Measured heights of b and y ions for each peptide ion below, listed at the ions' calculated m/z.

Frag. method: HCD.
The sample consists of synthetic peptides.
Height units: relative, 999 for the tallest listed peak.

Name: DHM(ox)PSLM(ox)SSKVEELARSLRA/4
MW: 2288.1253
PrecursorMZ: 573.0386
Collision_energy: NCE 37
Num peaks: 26
246.1561 13 y2
253.0931 999 b2
292.6103 37 b5^2+
393.7509 140 y7^2+
400.1285 243 b3
424.5858 23 y11^3+
446.2722 49 y4
453.5965 31 y12^3+
458.2722 116 y8^2+
482.6072 78 y13^3+
522.7935 202 y9^2+
531.6190 49 y14^3+
569.3137 75 y15^3+
572.3276 633 y10^2+
584.2133 63 b5
598.3243 72 y16^3+
615.2941 28 b16^3+
630.6753 465 y17^3+
636.3751 273 y11^2+
679.6871 38 y18^3+
679.8912 260 y12^2+
697.2974 76 b6
723.4072 655 y13^2+
796.9249 130 y14^2+
853.4669 80 y15^2+
896.9829 81 y16^2+

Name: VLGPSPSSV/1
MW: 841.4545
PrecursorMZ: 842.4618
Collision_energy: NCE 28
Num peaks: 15
118.0863 1 y1
205.1183 22 y2
213.1598 20 b2
270.1812 30 b3
292.1503 17 y3
367.2340 14 b4
389.2031 999 y4
454.2660 141 b5
476.2351 67 y5
551.3188 25 b6
573.2878 300 y6
630.3093 853 y7
638.3508 74 b7
725.3828 68 b8
743.3934 130 y8

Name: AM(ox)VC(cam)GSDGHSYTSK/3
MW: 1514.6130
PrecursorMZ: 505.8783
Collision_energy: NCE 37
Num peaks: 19
147.1128 690 y1
219.0798 999 b2
234.1448 662 y2
318.1482 152 b3
335.1925 304 y3
361.6770 204 y6^2+
390.1878 287 y7^2+
491.2173 170 y9^2+
498.2558 240 y4
519.7280 316 y10^2+
585.2878 703 y5
599.7433 733 y11^2+
649.2775 129 y12^2+
722.3468 130 y6
779.3682 321 y7
894.3952 234 y8
981.4272 141 y9
1038.4487 563 y10
1198.4794 99 y11

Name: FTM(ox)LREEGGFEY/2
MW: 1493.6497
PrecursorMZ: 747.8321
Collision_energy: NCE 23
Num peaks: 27
182.0812 202 y1
249.1234 96 b2
311.1237 199 y2
396.1588 51 b3
458.1922 52 y3
490.7289 9 b8^2+
509.2428 30 b4
515.2136 26 y4
519.2397 94 b9^2+
572.2351 55 y5
592.7739 256 b10^2+
623.7740 21 y10^2+
657.2952 999 b11^2+
665.3439 74 b5
674.2979 26 y11^2+
701.2777 29 y6
794.3865 73 b6
830.3203 19 y7
923.4291 223 b7
980.4506 109 b8
986.4214 66 y8
1037.4720 296 b9
1099.5055 67 y9
1184.5405 570 b10
1246.5409 99 y10
1313.5830 213 b11
1347.5885 18 y11

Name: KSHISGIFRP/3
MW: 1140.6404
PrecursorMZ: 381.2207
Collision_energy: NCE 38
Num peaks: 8
116.0706 450 y1
272.1717 185 y2
353.1932 303 b3
419.2401 999 y3
532.3242 150 y4
589.3456 413 y5
676.3777 643 y6
789.4617 205 y7